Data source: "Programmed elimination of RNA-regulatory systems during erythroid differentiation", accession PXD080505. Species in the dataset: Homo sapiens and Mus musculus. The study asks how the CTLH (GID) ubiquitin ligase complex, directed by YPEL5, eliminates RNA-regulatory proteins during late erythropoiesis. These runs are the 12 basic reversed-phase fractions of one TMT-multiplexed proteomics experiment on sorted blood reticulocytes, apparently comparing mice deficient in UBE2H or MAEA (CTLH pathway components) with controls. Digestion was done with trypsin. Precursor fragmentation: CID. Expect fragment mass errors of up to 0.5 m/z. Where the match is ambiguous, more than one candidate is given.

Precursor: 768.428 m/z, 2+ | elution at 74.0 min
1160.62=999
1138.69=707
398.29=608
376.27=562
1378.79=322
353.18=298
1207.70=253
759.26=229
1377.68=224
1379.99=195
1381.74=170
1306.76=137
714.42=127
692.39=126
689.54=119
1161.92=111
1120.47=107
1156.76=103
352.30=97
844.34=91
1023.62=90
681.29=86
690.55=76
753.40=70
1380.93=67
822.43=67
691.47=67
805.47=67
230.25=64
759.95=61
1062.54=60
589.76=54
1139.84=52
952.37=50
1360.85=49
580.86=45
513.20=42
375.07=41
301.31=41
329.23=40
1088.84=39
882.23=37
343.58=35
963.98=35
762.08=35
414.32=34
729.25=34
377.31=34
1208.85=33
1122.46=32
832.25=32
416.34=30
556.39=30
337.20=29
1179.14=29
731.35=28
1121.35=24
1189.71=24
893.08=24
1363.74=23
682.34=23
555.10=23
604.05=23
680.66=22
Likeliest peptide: (+229.16)-VSFELFADK(+229.16), carrying a sodium ion in place of a proton (+21.982 Da) at an undetermined site 90%
Observed mass: 1534.841 Da
Interpreted peaks:
1160.62=999 <b8>
1138.69=707 <?>
398.29=608 <b2-H2O>
376.27=562 <y1>
1378.79=322 <?>
353.18=298 <?>
1207.70=253 <y8>
759.26=229 <prec-H2O^2>
1377.68=224 <?>
1379.99=195 <?>
1381.74=170 <?>
1306.76=137 <?>
714.42=127 <y4-NH3>
692.39=126 <b4>
689.54=119 <?>
1161.92=111 <?>
1120.47=107 <y7>
1156.76=103 <?>
352.30=97 <?>
844.34=91 <y5>
1023.62=90 <b7>
681.29=86 <?>
690.55=76 <?>
753.40=70 <?>
1380.93=67 <?>
822.43=67 <?>
691.47=67 <?>
805.47=67 <b5>
230.25=64 <?>
759.95=61 <?>
1062.54=60 <?>
589.76=54 <?>
1139.84=52 <?>
952.37=50 <?>
1360.85=49 <?>
580.86=45 <?>
513.20=42 <y2>
375.07=41 <?>
301.31=41 <a1>
329.23=40 <b1>
1088.84=39 <?>
882.23=37 <?>
343.58=35 <?>
963.98=35 <?>
762.08=35 <?>
414.32=34 <?>
729.25=34 <?>
377.31=34 <y1 iso1>
1208.85=33 <y8 iso1>
1122.46=32 <?>
832.25=32 <?>
416.34=30 <b2>
556.39=30 <?>
337.20=29 <?>
1179.14=29 <?>
731.35=28 <y4>
1121.35=24 <y7 iso1>
1189.71=24 <y8-H2O>
893.08=24 <?>
1363.74=23 <?>
682.34=23 <?>
555.10=23 <?>
604.05=23 <?>
680.66=22 <?>